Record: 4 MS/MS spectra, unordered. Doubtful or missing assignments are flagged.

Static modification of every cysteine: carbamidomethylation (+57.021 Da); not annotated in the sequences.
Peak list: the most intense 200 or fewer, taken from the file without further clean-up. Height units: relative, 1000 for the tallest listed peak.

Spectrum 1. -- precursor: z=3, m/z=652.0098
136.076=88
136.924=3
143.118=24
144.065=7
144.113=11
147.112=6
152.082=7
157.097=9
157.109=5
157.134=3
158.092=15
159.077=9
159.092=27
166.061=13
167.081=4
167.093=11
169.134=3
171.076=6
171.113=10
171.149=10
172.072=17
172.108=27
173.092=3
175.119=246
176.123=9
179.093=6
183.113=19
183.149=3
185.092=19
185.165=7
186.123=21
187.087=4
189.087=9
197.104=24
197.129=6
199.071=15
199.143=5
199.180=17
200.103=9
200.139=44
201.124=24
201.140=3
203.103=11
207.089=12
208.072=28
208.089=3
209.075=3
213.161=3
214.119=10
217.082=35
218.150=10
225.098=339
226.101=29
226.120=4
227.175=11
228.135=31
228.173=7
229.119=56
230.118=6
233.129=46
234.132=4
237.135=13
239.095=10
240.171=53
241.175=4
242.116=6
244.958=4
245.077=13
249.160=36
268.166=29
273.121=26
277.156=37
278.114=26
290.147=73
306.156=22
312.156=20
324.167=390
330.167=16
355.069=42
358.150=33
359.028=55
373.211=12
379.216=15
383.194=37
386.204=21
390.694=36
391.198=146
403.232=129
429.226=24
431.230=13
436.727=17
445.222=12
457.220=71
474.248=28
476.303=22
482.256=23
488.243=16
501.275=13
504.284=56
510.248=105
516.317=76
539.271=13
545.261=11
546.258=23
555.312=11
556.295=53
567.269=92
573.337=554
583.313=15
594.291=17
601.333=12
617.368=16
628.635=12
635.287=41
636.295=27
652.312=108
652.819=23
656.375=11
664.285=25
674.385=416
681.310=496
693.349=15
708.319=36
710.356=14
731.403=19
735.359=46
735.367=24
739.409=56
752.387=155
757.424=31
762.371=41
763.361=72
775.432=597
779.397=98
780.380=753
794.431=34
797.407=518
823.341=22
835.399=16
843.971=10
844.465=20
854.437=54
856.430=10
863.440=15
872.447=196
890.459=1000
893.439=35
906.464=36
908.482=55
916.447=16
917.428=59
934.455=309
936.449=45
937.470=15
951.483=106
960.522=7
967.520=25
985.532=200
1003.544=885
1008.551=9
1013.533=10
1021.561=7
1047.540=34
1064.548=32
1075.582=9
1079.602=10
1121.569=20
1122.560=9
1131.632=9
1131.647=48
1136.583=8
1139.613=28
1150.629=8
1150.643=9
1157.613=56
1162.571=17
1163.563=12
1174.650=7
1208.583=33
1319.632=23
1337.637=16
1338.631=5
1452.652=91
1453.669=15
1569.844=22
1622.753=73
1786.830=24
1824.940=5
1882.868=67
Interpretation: SHVWGNVK(+43.01)LDTTGLIDR
Match probability: 90%
Chemical formula: C85H136N26O27
Precursor mass error: +0.4 ppm
Annotated peaks: 175.119 -> y1, 290.147 -> y2, 403.232 -> y3, 516.317 -> y4, 573.337 -> y5, 674.385 -> y6, 775.432 -> y7, 890.459 -> y8, 1003.544 -> y9, 1174.650 -> y10, 225.098 -> b2, 324.167 -> b3, 510.248 -> b4, 567.269 -> b5, 681.310 -> b6, 780.380 -> b7, 390.694 -> b7^2, 951.483 -> b8, 157.109 -> y1-H2O, 158.092 -> y1-NH3, 273.121 -> y2-NH3, 386.204 -> y3-NH3, 656.375 -> y6-H2O, 757.424 -> y7-H2O, 379.216 -> y7-H2O^2, 872.447 -> y8-H2O, 436.727 -> y8-H2O^2, 985.532 -> y9-H2O, 1157.613 -> y10-NH3, 207.089 -> b2-H2O, 306.156 -> b3-H2O, 664.285 -> b6-NH3, 762.371 -> b7-H2O, 763.361 -> b7-NH3, 934.455 -> b8-NH3, 1047.540 -> b9-NH3, 1162.571 -> b10-NH3, 197.104 -> a2, 539.271 -> a5, 752.387 -> a7, 143.118 -> internal GL-CO, 159.077 -> internal TG, 171.113 -> internal GL, 172.072 -> internal GN, 185.092 -> internal TT-H2O, 186.123 -> internal NV-CO, 189.087 -> internal DT-CO, 199.071 -> internal DT-H2O, 199.180 -> internal LI-CO, 201.124 -> internal LD-CO, 203.103 -> internal TT, 214.119 -> internal NV, 217.082 -> internal DT, 227.175 -> internal LI, 229.119 -> internal LD, 237.135 -> internal HV, 312.156 -> internal LDT-H2O, 330.167 -> internal LDT, 358.150 -> internal WGN, 373.211 -> internal TTGL, 457.220 -> internal VWGN, 159.092 -> Imm-W, 176.123 -> y1 M+1, 226.101 -> b2 M+1

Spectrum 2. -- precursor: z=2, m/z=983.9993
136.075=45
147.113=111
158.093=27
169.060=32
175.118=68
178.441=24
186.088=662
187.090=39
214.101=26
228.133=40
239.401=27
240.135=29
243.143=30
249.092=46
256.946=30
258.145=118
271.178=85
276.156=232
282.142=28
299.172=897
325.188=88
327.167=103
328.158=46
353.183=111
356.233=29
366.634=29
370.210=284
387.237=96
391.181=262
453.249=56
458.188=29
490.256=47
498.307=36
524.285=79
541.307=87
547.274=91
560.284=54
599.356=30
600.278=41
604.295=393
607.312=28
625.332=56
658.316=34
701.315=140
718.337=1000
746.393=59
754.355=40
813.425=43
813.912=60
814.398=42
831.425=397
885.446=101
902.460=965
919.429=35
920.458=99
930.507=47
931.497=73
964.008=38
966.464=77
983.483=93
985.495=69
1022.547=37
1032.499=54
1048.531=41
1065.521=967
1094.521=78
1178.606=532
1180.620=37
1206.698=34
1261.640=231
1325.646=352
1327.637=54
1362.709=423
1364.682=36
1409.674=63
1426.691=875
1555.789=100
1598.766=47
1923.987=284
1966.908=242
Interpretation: ANLAK(+43.01)TM(+15.99)LYAINGGVDEK
Match probability: 90%
Chemical formula: C84H139N23O29S
Precursor mass error: +0.5 ppm
Annotated peaks: 147.113 -> y1, 276.156 -> y2, 391.181 -> y3, 490.256 -> y4, 547.274 -> y5, 604.295 -> y6, 718.337 -> y7, 831.425 -> y8, 1178.606 -> y11, 1325.646 -> y12, 1426.691 -> y13, 186.088 -> b2, 299.172 -> b3, 370.210 -> b4, 541.307 -> b5, 625.332 -> b11^2, 258.145 -> y2-H2O, 701.315 -> y7-NH3, 814.398 -> y8-NH3, 1261.640 -> y12-CH4SO, 1409.674 -> y13-NH3, 169.060 -> b2-NH3, 282.142 -> b3-NH3, 353.183 -> b4-NH3, 524.285 -> b5-NH3, 885.446 -> b8-NH3, 1048.531 -> b9-NH3, 560.284 -> b10-NH3^2, 158.093 -> a2, 271.178 -> a3, 228.133 -> internal NL, 243.143 -> internal AK(+43.01), 249.092 -> internal TM(+15.99), 356.233 -> internal LAK(+43.01), 136.075 -> Imm-Y, 187.090 -> b2 M+1

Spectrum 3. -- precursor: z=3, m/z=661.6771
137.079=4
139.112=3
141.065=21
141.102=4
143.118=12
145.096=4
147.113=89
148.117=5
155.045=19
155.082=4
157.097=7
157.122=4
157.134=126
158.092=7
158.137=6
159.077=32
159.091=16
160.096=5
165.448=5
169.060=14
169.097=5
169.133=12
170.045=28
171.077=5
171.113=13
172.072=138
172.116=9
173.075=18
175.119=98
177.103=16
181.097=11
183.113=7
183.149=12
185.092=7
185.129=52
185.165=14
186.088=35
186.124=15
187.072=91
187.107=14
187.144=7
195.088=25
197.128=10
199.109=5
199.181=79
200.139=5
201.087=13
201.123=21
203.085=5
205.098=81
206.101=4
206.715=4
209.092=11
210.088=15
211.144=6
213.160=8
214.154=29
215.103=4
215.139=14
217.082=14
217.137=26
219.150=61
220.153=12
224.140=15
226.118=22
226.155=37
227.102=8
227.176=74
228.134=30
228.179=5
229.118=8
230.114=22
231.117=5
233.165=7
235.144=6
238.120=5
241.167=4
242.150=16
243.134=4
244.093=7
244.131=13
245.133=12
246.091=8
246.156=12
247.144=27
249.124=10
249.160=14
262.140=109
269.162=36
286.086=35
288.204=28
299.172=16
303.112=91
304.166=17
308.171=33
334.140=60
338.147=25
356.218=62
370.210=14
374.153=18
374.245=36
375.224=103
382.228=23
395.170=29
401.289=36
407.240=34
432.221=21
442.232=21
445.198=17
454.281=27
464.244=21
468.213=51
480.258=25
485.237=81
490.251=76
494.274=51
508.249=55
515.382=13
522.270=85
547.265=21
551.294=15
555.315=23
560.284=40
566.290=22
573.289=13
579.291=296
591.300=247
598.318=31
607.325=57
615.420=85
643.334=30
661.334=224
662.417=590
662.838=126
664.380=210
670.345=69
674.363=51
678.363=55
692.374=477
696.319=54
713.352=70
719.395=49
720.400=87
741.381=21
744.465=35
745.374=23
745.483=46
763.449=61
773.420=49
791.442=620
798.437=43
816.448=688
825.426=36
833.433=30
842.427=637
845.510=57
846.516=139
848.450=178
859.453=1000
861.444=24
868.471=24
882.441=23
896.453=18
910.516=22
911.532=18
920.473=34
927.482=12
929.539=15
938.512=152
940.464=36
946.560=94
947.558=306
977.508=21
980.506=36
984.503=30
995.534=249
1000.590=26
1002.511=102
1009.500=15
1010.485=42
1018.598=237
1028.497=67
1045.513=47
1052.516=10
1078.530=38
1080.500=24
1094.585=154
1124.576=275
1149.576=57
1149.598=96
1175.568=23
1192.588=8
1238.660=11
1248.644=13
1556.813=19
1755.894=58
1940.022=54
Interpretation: ALAEHGIVFGEPK(+43.01)TDIDK
Match probability: 90%
Chemical formula: C88H139N23O29
Precursor mass error: -0.7 ppm
Annotated peaks: 147.113 -> y1, 262.140 -> y2, 375.224 -> y3, 490.251 -> y4, 591.300 -> y5, 859.453 -> y7, 1045.513 -> y9, 1192.588 -> y10, 185.129 -> b2, 522.270 -> b5, 579.291 -> b6, 692.374 -> b7, 791.442 -> b8, 938.512 -> b9, 995.534 -> b10, 1124.576 -> b11, 861.444 -> b16^2, 244.131 -> y2-H2O, 573.289 -> y5-H2O, 745.374 -> y6-NH3, 842.427 -> y7-NH3, 1028.497 -> y9-NH3, 1175.568 -> y10-NH3, 674.363 -> b7-H2O, 157.134 -> a2, 494.274 -> a5, 551.294 -> a6, 664.380 -> a7, 763.449 -> a8, 910.516 -> a9, 143.118 -> internal GI-CO, 159.077 -> internal GE-CO, 169.060 -> internal GE-H2O, 171.113 -> internal GI, 177.103 -> internal FG-CO, 185.165 -> internal IV-CO, 187.072 -> internal GE, 195.088 -> internal HG, 199.109 -> internal EP-CO, 201.087 -> internal AE, 201.123 -> internal DI-CO, 205.098 -> internal FG, 209.092 -> internal EP-H2O, 213.160 -> internal IV, 217.082 -> internal TD, 219.150 -> internal VF-CO, 227.102 -> internal EP, 229.118 -> internal DI, 241.167 -> internal PK(+43.01)-CO, 247.144 -> internal VF, 269.162 -> internal PK(+43.01), 304.166 -> internal VFG, 308.171 -> internal HGI, 334.140 -> internal FGE, 338.147 -> internal AEH, 370.210 -> internal PK(+43.01)T, 395.170 -> internal AEHG, 407.240 -> internal HGIV, 485.237 -> internal PK(+43.01)TD, 598.318 -> internal PK(+43.01)TDI, 713.352 -> internal PK(+43.01)TDID, 148.117 -> y1 M+1, 158.137 -> a2 M+1, 206.101 -> internal FG M+1, 220.153 -> internal VF-CO M+1

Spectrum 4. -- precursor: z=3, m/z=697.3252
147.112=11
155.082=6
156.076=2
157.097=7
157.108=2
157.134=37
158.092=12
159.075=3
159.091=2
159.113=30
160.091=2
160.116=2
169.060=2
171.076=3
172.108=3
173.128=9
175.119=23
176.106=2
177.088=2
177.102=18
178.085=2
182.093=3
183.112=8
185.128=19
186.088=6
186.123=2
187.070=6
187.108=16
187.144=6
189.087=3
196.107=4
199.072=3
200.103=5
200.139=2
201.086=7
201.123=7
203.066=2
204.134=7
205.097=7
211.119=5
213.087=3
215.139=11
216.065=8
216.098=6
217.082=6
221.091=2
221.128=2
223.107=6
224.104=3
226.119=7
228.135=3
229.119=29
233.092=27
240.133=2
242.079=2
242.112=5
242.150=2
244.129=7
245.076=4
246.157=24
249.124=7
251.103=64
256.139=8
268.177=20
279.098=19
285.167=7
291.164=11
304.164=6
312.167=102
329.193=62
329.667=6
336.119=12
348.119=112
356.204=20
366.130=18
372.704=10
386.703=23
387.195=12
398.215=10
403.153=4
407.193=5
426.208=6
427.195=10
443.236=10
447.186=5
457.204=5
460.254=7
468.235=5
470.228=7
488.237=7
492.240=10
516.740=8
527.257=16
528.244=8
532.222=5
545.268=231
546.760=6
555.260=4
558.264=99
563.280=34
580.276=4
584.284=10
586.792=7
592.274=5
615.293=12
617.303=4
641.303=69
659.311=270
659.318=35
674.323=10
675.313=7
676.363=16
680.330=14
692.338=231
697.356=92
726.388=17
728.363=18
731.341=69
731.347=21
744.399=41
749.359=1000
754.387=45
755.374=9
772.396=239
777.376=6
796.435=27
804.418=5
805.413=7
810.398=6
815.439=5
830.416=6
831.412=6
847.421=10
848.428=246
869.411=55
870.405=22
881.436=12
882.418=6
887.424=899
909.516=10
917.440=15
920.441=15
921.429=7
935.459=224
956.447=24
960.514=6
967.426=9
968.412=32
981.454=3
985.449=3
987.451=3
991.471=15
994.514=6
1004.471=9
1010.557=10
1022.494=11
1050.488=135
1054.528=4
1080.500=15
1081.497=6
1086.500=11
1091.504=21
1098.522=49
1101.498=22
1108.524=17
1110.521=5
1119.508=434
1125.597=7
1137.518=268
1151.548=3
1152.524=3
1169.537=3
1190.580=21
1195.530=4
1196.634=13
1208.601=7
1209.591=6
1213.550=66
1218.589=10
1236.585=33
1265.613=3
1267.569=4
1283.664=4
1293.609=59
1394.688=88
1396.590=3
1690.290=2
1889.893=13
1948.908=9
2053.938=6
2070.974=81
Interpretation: no peptide assigned

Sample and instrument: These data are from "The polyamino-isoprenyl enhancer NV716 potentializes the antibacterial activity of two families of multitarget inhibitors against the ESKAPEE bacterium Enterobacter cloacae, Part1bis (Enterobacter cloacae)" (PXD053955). The sample comes from Enterobacter cloacae. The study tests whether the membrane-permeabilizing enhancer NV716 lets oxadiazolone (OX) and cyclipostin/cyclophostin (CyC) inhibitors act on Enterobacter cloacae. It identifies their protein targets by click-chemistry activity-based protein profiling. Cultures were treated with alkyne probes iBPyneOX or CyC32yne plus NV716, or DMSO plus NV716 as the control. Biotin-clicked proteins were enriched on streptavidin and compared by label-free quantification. The enzyme used for digestion was trypsin. Run on Q Exactive Plus. Where isotope peaks gave a fragment's charge, it was converted to its singly charged m/z.